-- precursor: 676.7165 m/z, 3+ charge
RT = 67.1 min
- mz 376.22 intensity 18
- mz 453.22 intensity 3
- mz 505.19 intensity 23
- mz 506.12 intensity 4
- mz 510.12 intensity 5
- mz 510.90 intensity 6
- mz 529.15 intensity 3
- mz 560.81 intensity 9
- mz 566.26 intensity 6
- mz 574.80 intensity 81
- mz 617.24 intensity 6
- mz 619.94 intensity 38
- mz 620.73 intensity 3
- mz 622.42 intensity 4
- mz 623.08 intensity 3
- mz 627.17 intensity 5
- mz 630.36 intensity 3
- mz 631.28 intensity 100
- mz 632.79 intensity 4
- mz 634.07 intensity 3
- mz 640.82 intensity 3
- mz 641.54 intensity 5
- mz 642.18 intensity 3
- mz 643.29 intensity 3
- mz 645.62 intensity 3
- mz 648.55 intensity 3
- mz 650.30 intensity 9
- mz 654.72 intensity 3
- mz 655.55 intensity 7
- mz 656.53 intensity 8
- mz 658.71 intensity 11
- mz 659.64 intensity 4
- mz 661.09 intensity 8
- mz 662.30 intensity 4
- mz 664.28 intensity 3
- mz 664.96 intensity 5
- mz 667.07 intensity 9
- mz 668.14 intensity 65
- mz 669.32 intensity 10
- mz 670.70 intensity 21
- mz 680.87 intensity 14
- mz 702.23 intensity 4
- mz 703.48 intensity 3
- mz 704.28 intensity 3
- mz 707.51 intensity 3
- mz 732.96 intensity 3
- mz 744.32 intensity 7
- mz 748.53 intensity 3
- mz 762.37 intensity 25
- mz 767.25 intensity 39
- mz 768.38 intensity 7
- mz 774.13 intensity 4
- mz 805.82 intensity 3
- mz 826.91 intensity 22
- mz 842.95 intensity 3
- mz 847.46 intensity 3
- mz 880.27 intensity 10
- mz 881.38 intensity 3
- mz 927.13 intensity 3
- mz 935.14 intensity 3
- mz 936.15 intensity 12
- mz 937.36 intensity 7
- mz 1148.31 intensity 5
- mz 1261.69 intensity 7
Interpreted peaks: 376.22 is y1 +K(tmt), 668.14 is y3 +YE, 767.25 is y4 +V, 880.27 is y5 +I, 661.09 is b3 +(tmt)-RFQ, 510.12 is b6^2 +IMN, 1148.31 is b7 +E, 574.80 is b7^2, 1261.69 is b8 +I, 631.28 is b8^2, 680.87 is b9^2 +V, 762.37 is b10^2 +Y, 826.91 is b11^2 +E, 650.30 is y3-H2O, 643.29 is b3-H2O, 505.19 is y2 or y6^2, 670.70 is precursor-H2O^3, 669.32 is y3 M+1, 768.38 is y4 M+1, 881.38 is y5 M+1
Potential peptides:
1. (tmt)-RFQIMNEIVYEK(tmt), 0.99
Formula: C87[13C]8H152N20[15N]2O24S | Theoretical neutral mass: 2027.1280 Da | Explained intensity: 67% | Organism: Mus musculus | Measured neutral mass: 2027.128 Da | Stretches of unproven order: R1-Q3, I4-N6

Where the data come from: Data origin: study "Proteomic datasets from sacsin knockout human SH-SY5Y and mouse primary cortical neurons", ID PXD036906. Biological source: Mus musculus. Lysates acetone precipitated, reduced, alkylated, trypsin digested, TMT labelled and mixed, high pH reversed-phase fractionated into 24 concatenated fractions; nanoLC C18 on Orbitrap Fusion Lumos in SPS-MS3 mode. The proteins had been digested by trypsin. Fragmented by CID. MS2 resolution: low (0.5 m/z tolerance).